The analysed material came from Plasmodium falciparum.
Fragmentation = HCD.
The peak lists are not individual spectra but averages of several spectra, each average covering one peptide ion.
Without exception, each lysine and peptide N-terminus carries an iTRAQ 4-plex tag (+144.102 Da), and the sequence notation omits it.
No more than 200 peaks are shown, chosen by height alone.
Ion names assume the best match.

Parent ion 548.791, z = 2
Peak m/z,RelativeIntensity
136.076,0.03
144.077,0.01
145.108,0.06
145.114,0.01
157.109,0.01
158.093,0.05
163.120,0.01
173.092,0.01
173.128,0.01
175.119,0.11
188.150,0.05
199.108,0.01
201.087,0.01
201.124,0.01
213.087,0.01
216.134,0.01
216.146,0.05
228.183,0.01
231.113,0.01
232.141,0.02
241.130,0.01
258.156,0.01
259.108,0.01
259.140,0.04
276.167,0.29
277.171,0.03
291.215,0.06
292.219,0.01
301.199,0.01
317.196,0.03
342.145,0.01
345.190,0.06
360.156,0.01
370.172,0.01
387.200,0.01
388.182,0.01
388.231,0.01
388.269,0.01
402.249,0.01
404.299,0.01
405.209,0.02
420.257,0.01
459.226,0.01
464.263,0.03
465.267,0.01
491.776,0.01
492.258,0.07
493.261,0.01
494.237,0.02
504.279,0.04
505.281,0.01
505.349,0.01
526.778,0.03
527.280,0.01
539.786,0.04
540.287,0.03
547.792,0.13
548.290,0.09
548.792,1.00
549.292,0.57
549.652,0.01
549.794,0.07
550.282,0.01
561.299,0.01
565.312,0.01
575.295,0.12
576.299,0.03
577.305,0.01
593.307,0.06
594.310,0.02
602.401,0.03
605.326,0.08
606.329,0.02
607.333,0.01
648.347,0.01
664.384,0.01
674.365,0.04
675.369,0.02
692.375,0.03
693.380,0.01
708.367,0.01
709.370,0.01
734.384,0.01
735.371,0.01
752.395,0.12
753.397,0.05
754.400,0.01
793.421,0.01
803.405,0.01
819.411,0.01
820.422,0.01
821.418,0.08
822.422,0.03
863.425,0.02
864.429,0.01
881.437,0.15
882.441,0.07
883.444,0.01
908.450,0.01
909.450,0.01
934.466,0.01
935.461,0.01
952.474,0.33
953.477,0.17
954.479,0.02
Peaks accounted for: 175.119 (y1 +R), 276.167 (y2 +T), 405.209 (y3 +E), 504.279 (y4 +V), 605.326 (y5 +T), 752.395 (y6 +F), 881.437 (y7 +E), 216.146 (b1 +A), 345.190 (b2 +E), 492.258 (b3 +F), 593.307 (b4 +T), 692.375 (b5 +V), 821.418 (b6 +E), 157.109 (y1-H2O), 158.093 (y1-NH3), 258.156 (y2-H2O), 259.140 (y2-NH3), 387.200 (y3-H2O), 388.182 (y3-NH3), 734.384 (y6-H2O), 735.371 (y6-NH3), 863.425 (y7-H2O), 575.295 (b4-H2O), 674.365 (b5-H2O), 803.405 (b6-H2O), 188.150 (a1), 317.196 (a2), 464.263 (a3), 565.312 (a4), 664.384 (a5), 793.421 (a6), 539.786 (parent-H2O^2), 548.792 (parent^2), 173.128 (int TV-CO), 201.124 (int TV), 145.108 (tag ion), 277.171 (y2 isotope), 465.267 (a3 isotope), 493.261 (b3 isotope), 505.281 (y4 isotope), 540.287 (parent-H2O^2 isotope), 549.292 (parent^2 isotope), 549.794 (parent^2 2nd isotope), 576.299 (b4-H2O isotope), 577.305 (b4-H2O 2nd isotope), 594.310 (b4 isotope), 606.329 (y5 isotope), 607.333 (y5 2nd isotope), 675.369 (b5-H2O isotope), 693.380 (b5 isotope), 753.397 (y6 isotope), 754.400 (y6 2nd isotope), 822.422 (b6 isotope), 864.429 (y7-H2O isotope), 882.441 (y7 isotope), 883.444 (y7 2nd isotope)
Peptide call: AEFTVETR
Confidence: 0.99
Modifications: only the fixed ones | Monoisotopic mass: 1095.5682 Da | Stretches of unproven order: none